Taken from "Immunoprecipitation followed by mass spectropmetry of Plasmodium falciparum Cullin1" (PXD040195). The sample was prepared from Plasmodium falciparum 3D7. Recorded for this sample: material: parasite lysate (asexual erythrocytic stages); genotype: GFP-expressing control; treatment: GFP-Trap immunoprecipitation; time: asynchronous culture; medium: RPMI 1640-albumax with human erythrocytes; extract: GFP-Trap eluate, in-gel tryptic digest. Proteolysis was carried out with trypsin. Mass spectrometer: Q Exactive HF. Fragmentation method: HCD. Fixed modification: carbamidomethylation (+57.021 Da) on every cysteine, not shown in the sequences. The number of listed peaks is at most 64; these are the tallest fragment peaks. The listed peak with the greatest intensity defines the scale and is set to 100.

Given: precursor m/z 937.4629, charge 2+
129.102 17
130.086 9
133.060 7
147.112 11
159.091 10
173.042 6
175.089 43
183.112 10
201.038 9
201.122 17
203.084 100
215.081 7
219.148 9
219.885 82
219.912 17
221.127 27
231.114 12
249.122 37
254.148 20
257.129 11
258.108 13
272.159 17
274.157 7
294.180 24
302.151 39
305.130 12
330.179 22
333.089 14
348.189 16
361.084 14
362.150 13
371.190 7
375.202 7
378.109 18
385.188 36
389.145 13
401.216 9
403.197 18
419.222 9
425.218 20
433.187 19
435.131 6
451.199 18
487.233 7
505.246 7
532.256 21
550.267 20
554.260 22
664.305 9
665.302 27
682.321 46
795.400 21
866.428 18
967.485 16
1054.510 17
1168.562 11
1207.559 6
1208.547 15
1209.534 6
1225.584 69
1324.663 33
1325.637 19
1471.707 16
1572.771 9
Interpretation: MAVTFVGNSTAIQEMFK
Chance of being right: 0.99
Modified residues: none
Molecular formula: C83H132N20O25S2
Calculated mass: 1872.9114 Da
Backbone bonds with an ion: 15 of 16
Protein: Tubulin beta chain (PF10_0084, Q7KQL5)
Protein's organism: Plasmodium falciparum
Neutral mass: 1872.911 Da
Stretches of unproven order: M1-A2
What each peak is: y1-H2O (129.102) | y1-NH3 (130.086) | y1 (147.112) | a2 (175.089) | int. VT-H2O (183.112) | int. VT (201.122) | b2 (203.084) | int. TF-CO (221.127) | int. TF-H2O (231.114) | int. TF (249.122) | int. AVT-H2O (254.148) | int. QE (258.108) | int. AVT (272.159) | a3 (274.157) | y2 (294.180) | b3 (302.151) | int. VTF-H2O (330.179) | int. VTF (348.189) | int. IQE (371.190) | a4 (375.202) | b4-H2O (385.188) | int. QEM (389.145) | b4 (403.197) | y3 (425.218) | b5-H2O (532.256) | b5 (550.267) | y4 (554.260) | y5-H2O (664.305) | y5-NH3 (665.302) | y5 (682.321) | y6 (795.400) | y7 (866.428) | y8 (967.485) | y9 (1054.510) | y10 (1168.562) | y11-H2O (1207.559) | y11-NH3 (1208.547) | y11 (1225.584) | y12 (1324.663) | y13 (1471.707) | y14 (1572.771)